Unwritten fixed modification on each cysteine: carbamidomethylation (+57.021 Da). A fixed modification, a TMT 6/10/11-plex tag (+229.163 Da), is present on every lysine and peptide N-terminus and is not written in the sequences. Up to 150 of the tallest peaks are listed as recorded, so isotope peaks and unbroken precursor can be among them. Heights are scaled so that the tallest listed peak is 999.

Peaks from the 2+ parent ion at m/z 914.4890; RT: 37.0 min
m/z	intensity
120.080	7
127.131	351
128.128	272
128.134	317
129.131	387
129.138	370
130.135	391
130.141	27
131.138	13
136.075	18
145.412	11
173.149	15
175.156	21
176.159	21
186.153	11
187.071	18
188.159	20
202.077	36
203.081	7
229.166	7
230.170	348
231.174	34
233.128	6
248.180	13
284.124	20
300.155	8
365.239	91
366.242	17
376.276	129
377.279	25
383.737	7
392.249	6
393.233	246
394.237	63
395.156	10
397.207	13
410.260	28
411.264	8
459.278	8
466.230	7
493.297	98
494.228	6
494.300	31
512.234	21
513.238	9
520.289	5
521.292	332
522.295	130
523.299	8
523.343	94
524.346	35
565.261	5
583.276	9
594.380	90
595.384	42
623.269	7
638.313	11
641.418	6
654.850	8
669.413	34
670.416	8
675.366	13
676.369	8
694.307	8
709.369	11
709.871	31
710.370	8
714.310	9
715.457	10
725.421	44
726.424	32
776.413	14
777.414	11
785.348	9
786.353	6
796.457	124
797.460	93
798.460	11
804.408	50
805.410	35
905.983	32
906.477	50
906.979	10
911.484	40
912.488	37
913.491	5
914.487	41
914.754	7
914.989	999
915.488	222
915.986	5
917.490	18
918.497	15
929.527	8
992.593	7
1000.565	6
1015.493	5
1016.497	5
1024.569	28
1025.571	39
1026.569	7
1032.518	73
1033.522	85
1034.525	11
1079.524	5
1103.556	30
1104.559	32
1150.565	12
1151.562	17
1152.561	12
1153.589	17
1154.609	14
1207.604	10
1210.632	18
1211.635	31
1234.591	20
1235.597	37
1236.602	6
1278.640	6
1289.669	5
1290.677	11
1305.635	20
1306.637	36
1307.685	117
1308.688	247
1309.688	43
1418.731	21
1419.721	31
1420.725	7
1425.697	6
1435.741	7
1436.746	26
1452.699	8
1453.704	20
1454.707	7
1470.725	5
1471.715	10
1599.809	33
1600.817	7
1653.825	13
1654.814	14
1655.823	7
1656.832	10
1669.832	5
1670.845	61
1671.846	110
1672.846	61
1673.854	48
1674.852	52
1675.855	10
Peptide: YQPGELDAMAFK, almost certain, 99%
Modifications: only the fixed ones
Chemical formula: C78[13C]8H132N16[15N]2O23S
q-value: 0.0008
Protein match: beta-N-acetylhexosaminidase (EU348_19835, A0A411DSG0)
Residues the ladder does not order: none
Assigned peaks: tag reporter = 130.135, tag reporter = 129.131, tag reporter = 129.138, tag reporter = 127.131, whole tag = 230.170, b2 = 521.292, tag reporter = 128.134, tag reporter = 128.128, b1 = 393.233, b2 isotope = 522.295, y1 = 376.276, y5 = 796.457, y10 = 1307.685, a2 = 493.297, y2 = 523.343, y5 isotope = 797.460, a1 = 365.239, y3 = 594.380, b7 isotope = 1033.522, b7 = 1032.518, b1 isotope = 394.237, b5 = 804.408, p-17^2 isotope = 906.477, y4 = 725.421, y3 isotope = 595.384, p^2 = 914.487, y6 = 911.484, y6 isotope = 912.488, b5 isotope = 805.410, y2 isotope = 524.346, whole tag isotope = 231.174, b8 isotope = 1104.559, p-17^2 = 905.983, y4 isotope = 726.424, a2 isotope = 494.300, b8 = 1103.556, y7 = 1024.569, tag reporter = 130.141, y1 isotope = 377.279, int(PGELD) = 512.234, b9 = 1234.591, b10 = 1305.635, int(PGE) = 284.124, y9 = 1210.632, int(GE) = 187.071, b6 = 917.490, imm(Y) = 136.075, a1 isotope = 366.242, b6 isotope = 918.497, a5 = 776.413, tag reporter = 131.138, b4 = 675.366, int(PGEL) = 397.207, y11-18^2 = 709.369, b7 2nd isotope = 1034.525, a5 isotope = 777.414, y5 2nd isotope = 798.460, p-17^2 2nd isotope = 906.979, int(PGELD) isotope = 513.238, int(PGELDA) = 583.276, b11 = 1452.699, int(GEL) = 300.155, b4 isotope = 676.369, b2 2nd isotope = 523.299, imm(F) = 120.080, y11 = 1435.741, y6 2nd isotope = 913.491, y10-18 = 1289.669, b7-17 = 1015.493, b7-17 isotope = 1016.497

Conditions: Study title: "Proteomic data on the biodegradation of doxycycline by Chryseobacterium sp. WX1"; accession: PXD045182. Species sampled: Chryseobacterium sp. P567. Sample details: strain: WX1; material: cells; time: 24 h; medium: doxycycline degradation medium. The enzyme used for digestion was trypsin. The spectra come from Orbitrap Exploris 480, and fragmentation was by HCD.